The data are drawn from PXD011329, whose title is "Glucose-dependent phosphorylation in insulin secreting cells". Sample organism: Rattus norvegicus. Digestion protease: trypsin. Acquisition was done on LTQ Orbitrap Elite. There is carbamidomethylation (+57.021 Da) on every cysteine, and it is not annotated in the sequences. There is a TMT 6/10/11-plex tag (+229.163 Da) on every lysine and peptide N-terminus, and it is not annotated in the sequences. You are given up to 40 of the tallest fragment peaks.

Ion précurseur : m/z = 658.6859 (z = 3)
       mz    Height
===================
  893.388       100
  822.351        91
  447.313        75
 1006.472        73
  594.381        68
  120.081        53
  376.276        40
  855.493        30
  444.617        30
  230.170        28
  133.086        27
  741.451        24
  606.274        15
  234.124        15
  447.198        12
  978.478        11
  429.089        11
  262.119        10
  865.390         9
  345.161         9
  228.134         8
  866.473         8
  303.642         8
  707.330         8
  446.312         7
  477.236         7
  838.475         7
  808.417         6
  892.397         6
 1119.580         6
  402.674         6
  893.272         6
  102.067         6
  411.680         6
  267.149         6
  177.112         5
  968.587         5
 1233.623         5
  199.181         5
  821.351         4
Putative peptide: SCETDALINFFAK (99%)
Modifications: only the fixed ones; Formula: C83[13C]8H142N18[15N]2O26S; Calculated mass: 1973.0334 Da; Error: +1.3 ppm; Matched intensity: 79%; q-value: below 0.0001; Neutral mass: 1973.036 Da; Stretches of unproven order: S1-C2
Identified fragments: imm(F) at 120.08, IN internal at 228.13, whole tag at 230.17, NF-CO internal at 234.12, NF internal at 262.12, y1 at 376.28, y2 at 447.31, b2 at 477.24, y3 at 594.38, b3 at 606.27, b4 at 707.33, y4 at 741.45, b5 at 822.35, y5-NH3 at 838.48, y5 at 855.49, a6 at 865.39, b6 at 893.39, a7 at 978.48, b7 at 1006.47